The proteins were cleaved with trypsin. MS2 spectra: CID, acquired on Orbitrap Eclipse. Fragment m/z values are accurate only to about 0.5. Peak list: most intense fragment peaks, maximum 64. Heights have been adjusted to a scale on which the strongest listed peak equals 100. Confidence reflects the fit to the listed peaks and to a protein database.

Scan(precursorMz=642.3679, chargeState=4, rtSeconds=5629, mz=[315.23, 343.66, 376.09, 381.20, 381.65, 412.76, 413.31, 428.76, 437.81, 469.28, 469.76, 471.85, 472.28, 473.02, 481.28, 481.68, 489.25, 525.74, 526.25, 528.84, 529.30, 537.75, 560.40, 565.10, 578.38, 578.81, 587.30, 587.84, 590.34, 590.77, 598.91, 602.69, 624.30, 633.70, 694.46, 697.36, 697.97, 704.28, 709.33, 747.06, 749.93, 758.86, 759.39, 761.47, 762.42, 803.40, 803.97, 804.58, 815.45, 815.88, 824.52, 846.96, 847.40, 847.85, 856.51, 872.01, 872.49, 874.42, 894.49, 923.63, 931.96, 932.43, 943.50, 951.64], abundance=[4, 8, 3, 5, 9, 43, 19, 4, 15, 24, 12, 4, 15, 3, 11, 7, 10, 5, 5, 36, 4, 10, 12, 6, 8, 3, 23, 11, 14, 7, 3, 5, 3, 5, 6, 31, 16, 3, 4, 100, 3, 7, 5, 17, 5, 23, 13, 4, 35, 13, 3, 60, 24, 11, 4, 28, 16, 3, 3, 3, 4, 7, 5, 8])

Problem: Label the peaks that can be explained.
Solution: [(824.52, "y8"), (412.76, "y8^2"), (469.28, "y9^2 +L"), (590.34, "y11^2 +EL"), (697.36, "y13^2 +DV"), (747.06, "y14^2 +V"), (803.40, "y15^2 +L"), (846.96, "y16^2 +S"), (560.40, "b3 +[+304.2071]-ALA"), (704.28, "b5 +SG"), (761.47, "b6 +G"), (874.42, "b7 +L"), (694.46, "b12^2"), (815.45, "b14^2 +EL"), (872.01, "b15^2 +L"), (709.33, "y7-H2O"), (951.64, "y19-H2O^2"), (856.51, "b7-H2O"), (489.25, "y5 or b2"), (762.42, "b6 isotope")]

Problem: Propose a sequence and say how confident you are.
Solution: {"[+304.2071]-ALASGGLSLVDVELLPTHGGSIR": 0.99}